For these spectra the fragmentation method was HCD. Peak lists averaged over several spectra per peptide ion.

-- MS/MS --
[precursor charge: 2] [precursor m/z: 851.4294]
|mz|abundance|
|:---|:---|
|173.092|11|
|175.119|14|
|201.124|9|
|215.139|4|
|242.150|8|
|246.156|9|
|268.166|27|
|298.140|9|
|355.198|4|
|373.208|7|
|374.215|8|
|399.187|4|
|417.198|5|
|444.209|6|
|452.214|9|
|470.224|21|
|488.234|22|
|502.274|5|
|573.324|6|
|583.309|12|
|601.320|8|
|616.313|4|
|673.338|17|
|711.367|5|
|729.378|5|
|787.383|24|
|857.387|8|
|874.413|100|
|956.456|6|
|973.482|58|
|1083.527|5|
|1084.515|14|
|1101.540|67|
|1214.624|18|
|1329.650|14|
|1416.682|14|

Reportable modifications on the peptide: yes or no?
No modifications to list.

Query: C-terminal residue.
Arginine, i.e. R.

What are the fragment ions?
y(8)+: 874.413
y(10)+: 1101.540
y(9)+: 973.482
b(3)-H2O+: 268.166
y(7)+: 787.383
b(5)+: 488.234
b(5)-H2O+: 470.224
y(11)+: 1214.624
y(6)+: 673.338
y(10)-NH3+: 1084.515
y(13)+: 1416.682
y(1)+: 175.119
y(12)+: 1329.650
b(6)-H2O+: 583.309
b(2)+: 173.092
LS internal: 201.124
y(2)+: 246.156
IQ internal: 242.150
y(8)-NH3+: 857.387
y(3)+: 374.215
b(6)+: 601.320
b(4)+: 373.208
SDIQ internal: 444.209
a(6)+: 573.324
y(9)-NH3+: 956.456
TLSD internal: 417.198
y(4)+: 502.274
b(7)+: 729.378
y(10)-H2O+: 1083.527
b(7)-H2O+: 711.367
TL internal: 215.139
b(4)-H2O+: 355.198
y(5)+: 616.313

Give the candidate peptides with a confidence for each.
ATLSDIQVSNGNQQAR (99%)

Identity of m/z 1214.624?
The m/z 1214.624 peak is y(11)+, meaning the last 11 residues (IQVSNGNQQAR), charge 1+.

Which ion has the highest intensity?
Assignment for m/z 874.413: y(8)+, i.e. the last 8 residues (SNGNQQAR), charge 1+.

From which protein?
N-acetylmuramoyl-L-alanine amidase AmiB (amiB, P26365), residues 23 to 38.